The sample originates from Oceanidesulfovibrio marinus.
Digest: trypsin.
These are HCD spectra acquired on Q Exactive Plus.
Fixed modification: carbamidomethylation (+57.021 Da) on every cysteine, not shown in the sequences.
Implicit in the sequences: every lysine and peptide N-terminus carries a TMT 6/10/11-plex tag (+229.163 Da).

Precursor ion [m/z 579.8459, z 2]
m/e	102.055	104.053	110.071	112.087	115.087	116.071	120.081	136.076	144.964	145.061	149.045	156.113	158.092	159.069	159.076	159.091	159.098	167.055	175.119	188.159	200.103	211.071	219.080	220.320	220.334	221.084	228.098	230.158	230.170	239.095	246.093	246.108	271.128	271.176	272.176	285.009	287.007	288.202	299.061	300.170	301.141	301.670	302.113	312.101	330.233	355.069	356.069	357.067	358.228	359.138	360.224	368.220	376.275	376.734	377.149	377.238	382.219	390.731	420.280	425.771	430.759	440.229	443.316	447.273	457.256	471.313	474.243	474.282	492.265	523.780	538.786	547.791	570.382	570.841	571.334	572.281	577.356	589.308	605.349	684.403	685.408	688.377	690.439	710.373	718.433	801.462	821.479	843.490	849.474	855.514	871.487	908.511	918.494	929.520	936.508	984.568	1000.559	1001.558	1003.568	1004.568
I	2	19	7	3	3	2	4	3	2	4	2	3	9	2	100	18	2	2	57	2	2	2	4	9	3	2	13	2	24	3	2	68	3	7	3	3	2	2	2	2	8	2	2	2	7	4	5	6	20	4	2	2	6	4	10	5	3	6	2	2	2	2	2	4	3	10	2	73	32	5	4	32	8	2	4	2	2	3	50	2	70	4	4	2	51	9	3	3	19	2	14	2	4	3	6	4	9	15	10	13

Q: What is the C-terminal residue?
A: R = arginine.

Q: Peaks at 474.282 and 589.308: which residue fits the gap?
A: The distance between the peaks is 115.026, which fits the residue mass of aspartate (D), 115.027.

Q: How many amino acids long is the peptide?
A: Residue count: 7.

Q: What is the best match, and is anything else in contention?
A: QIVDWLR
Certainty: 0.99

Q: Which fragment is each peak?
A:
immonium R-NH3	112.087
y1-NH3	158.092
immonium W	159.091
y1	175.119
intact tag	230.170
y2-NH3	271.176
y2	288.202
a1	330.233
b1	358.228
a2	443.316
y3-NH3	457.256
b2	471.313
y3	474.282
b3	570.382
parent-H2O++	570.841
parent-NH3++	571.334
y4-NH3	572.281
y4	589.308
b4	685.408
y5	688.377
y6	801.462
a5	843.490
b5	871.487
b6	984.568